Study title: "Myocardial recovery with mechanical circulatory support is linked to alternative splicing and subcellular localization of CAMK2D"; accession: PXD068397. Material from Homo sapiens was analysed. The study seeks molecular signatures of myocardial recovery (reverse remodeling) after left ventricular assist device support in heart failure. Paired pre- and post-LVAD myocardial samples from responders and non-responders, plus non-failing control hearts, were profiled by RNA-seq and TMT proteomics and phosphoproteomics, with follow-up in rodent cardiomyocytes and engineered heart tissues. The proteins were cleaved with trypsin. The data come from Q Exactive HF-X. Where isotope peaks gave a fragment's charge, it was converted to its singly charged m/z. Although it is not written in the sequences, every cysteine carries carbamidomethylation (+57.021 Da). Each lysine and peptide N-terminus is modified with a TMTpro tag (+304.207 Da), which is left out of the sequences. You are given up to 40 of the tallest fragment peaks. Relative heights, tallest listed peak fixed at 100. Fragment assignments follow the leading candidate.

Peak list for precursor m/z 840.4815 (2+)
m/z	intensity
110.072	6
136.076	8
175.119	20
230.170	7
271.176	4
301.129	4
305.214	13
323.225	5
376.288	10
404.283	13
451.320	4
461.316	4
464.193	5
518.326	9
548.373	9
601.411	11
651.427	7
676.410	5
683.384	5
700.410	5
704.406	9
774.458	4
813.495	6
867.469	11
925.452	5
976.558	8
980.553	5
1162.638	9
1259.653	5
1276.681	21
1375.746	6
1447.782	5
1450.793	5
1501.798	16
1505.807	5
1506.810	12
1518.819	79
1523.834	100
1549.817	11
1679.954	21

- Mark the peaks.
  y1+ +R 175.119, y6+ 700.410, y7+ +L 813.495, y8+ +Y 976.558, y9+ +W 1162.638, y10+ +N 1276.681, b1+ +V 404.283, b2+ +N 518.326, b3+ +W 704.406, b4+ +Y 867.469, b5+ +L 980.553, y2-NH3+ 271.176, y6-NH3+ 683.384, y10-NH3+ 1259.653, b9-NH3+ 1375.746, a1+ 376.288, a3+ 676.410, prec+ 1679.954, int(NWY) 464.193, immonium Y 136.076, tag ion 305.214

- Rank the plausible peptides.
  1) VNWYLNGQLIR	0.99

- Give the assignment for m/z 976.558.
  Peak at m/z 976.558, assigned y8+: the last 8 residues (YLNGQLIR), charge 1+.